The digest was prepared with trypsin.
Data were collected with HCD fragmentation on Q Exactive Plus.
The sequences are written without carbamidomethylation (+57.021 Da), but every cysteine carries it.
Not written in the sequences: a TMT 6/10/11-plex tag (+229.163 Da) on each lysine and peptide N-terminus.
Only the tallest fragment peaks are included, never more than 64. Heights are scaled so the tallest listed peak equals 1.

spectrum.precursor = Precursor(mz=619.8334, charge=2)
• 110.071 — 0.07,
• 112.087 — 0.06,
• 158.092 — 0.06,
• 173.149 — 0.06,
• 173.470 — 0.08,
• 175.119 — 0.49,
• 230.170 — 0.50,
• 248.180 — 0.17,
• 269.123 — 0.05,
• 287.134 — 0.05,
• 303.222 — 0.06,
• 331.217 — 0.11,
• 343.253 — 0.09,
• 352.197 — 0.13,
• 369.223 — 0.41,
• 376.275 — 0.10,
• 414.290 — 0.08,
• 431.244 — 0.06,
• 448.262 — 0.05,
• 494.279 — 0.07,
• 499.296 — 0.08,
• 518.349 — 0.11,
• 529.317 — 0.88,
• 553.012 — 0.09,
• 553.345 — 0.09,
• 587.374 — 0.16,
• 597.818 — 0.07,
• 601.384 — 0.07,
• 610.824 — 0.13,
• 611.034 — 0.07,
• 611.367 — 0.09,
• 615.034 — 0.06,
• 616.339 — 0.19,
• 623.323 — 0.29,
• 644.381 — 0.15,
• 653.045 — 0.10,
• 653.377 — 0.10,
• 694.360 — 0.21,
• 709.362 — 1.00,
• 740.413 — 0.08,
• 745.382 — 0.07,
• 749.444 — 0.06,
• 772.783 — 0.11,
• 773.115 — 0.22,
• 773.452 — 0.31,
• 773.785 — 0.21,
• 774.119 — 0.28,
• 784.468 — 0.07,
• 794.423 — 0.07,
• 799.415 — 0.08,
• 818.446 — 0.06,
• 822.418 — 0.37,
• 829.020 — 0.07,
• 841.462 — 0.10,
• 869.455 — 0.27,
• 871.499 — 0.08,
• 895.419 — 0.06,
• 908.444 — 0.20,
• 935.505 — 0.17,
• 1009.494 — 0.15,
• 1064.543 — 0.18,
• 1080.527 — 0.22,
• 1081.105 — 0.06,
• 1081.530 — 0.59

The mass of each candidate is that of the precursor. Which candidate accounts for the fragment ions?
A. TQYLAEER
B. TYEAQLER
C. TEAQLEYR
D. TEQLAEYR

B, peptide TYEAQLER. In terms of matched b and y ions, the counts are 5 for A, 11 for B, 4 for C and 4 for D.

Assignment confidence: 99%
What each peak is:
| m/z | ion |
|---|---|
| 112.087 | immonium R-NH3 |
| 158.092 | y1-NH3 |
| 175.119 | y1 |
| 230.170 | cleaved tag |
| 287.134 | y2-NH3 |
| 303.222 | a1 |
| 331.217 | b1 |
| 494.279 | b2 |
| 610.824 | prec-H2O++ |
| 616.339 | y5 |
| 623.323 | b3 |
| 694.360 | b4 |
| 745.382 | y6 |
| 794.423 | a5 |
| 822.418 | b5 |
| 908.444 | y7 |
| 935.505 | b6 |
| 1064.543 | b7 |